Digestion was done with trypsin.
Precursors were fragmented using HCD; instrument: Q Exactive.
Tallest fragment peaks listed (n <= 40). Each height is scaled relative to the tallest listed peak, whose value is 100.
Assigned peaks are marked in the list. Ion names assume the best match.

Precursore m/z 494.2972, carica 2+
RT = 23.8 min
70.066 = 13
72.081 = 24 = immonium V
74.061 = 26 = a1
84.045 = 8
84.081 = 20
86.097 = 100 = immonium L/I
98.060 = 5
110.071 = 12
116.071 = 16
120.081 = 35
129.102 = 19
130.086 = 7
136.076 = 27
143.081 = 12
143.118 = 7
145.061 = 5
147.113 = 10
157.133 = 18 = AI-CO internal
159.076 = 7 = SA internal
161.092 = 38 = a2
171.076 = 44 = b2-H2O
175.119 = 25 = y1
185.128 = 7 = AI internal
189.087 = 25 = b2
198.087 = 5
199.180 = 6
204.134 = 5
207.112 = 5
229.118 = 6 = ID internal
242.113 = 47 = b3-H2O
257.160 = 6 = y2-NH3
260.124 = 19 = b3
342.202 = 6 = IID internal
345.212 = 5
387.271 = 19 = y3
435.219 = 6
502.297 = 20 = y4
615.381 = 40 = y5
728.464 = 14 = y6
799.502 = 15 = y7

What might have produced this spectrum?
TSAIIDIVR (99%)